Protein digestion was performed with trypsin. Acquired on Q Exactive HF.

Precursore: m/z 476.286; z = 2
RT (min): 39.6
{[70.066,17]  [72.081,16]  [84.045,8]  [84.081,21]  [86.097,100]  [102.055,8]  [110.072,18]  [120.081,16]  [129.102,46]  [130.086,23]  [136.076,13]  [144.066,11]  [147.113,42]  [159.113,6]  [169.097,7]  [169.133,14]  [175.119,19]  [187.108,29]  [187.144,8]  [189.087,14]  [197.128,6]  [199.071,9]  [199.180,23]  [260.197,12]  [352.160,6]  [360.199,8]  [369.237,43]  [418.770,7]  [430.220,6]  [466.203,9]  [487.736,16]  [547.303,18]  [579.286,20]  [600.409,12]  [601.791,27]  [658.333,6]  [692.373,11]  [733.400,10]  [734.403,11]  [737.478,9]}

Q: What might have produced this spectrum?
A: DVHNILLK
Confidence in the match: 99%

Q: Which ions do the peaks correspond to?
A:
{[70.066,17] [?]  [72.081,16] [immonium V]  [84.045,8] [?]  [84.081,21] [immonium K-NH3]  [86.097,100] [immonium L/I]  [102.055,8] [?]  [110.072,18] [immonium H]  [120.081,16] [?]  [129.102,46] [y1-H2O]  [130.086,23] [y1-NH3]  [136.076,13] [?]  [144.066,11] [?]  [147.113,42] [y1]  [159.113,6] [?]  [169.097,7] [?]  [169.133,14] [?]  [175.119,19] [?]  [187.108,29] [a2]  [187.144,8] [?]  [189.087,14] [?]  [197.128,6] [?]  [199.071,9] [?]  [199.180,23] [?]  [260.197,12] [y2]  [352.160,6] [b3]  [360.199,8] [?]  [369.237,43] [y6++]  [418.770,7] [y7++]  [430.220,6] [?]  [466.203,9] [b4]  [487.736,16] [?]  [547.303,18] [?]  [579.286,20] [b5]  [600.409,12] [y5]  [601.791,27] [?]  [658.333,6] [?]  [692.373,11] [b6]  [733.400,10] [?]  [734.403,11] [?]  [737.478,9] [?]}

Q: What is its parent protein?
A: NADPH--cytochrome P450 reductase (A0A7M7QIP8), residues 657 to 664; number of other genes with the same peptide: 4.

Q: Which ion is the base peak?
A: m/z: 86.097 | Ion: immonium L/I | Description: the immonium ion of leucine or isoleucine

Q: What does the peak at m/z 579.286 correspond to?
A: Ion: b5. m/z: 579.286. Corresponds to the first 5 residues (DVHNI), charge 1+.

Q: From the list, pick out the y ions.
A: y1, y2, y5, y6 and y7.